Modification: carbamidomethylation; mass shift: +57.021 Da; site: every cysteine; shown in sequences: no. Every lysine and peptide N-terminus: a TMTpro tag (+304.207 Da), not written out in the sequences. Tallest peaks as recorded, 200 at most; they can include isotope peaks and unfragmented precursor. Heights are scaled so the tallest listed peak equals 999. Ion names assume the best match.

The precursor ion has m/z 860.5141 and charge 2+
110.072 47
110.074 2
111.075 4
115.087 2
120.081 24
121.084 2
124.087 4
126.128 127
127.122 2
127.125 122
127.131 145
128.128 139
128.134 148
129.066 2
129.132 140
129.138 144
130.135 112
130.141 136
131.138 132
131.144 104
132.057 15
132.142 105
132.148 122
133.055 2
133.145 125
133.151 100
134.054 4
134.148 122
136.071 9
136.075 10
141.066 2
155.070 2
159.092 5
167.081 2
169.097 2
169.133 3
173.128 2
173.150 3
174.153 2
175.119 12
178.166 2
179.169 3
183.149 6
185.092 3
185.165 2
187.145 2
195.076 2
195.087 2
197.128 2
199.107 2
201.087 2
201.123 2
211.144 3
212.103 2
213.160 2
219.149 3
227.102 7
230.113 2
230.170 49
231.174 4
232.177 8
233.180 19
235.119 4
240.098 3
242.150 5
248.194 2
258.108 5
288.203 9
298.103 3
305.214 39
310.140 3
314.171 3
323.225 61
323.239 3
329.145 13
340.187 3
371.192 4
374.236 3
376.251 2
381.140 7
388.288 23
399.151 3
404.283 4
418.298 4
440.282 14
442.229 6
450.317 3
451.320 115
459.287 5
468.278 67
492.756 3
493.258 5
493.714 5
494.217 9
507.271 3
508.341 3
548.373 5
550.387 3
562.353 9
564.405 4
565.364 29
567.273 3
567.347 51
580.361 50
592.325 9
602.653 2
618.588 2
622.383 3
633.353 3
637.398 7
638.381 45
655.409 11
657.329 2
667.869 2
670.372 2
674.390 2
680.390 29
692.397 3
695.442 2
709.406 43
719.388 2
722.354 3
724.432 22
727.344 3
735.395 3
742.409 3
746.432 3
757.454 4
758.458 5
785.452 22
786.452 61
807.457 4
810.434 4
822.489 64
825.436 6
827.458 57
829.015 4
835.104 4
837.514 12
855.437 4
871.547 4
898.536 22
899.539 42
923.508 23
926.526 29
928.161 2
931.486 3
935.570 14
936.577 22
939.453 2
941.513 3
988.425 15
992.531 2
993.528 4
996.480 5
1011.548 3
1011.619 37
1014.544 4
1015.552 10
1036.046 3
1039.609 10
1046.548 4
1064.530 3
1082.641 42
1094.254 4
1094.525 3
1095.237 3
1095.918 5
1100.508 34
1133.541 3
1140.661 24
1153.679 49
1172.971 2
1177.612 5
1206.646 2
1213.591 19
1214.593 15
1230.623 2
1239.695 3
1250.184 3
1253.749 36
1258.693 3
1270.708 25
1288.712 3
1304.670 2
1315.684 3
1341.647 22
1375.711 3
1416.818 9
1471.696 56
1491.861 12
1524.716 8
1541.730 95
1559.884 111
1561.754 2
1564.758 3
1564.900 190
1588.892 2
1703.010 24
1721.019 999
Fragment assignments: 451.320 = y1 +K | 580.361 = y2 +E | 709.406 = y3 +E | 822.489 = y4 +I | 935.570 = y5 +I | 1082.641 = y6 +F | 1153.679 = y7 +A | 468.278 = b1 +Y | 567.347 = b2 +V | 638.381 = b3 +A | 785.452 = b4 +F | 898.536 = b5 +I | 1011.619 = b6 +I | 1140.661 = b7 +E | 562.353 = y2-H2O | 459.287 = y5-H2O^2 | 440.282 = a1 | 757.454 = a4 | 120.081 = F immonium | 136.075 = Y immonium | 305.214 = whole tag | 126.128 = reporter ion | 127.122 = reporter ion | 127.125 = reporter ion | 127.131 = reporter ion | 128.128 = reporter ion | 128.134 = reporter ion | 129.132 = reporter ion | 129.138 = reporter ion | 130.135 = reporter ion | 130.141 = reporter ion | 131.138 = reporter ion | 131.144 = reporter ion | 132.142 = reporter ion | 132.148 = reporter ion | 133.145 = reporter ion | 133.151 = reporter ion | 134.148 = reporter ion | 121.084 = F immonium+i
Sequence: YVAFIIEEK - 99%
Intensity explained: 51%
Cleavages seen: 8 of 8
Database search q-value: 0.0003
Protein's organism: Python bivittatus

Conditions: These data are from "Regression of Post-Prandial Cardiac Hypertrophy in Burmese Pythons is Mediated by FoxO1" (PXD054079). The material is from Python bivittatus. Proteolysis was carried out with trypsin. The measurements were made on Q Exactive HF-X. Fragment peaks have been charge-reduced to 1+ wherever their charge could be determined.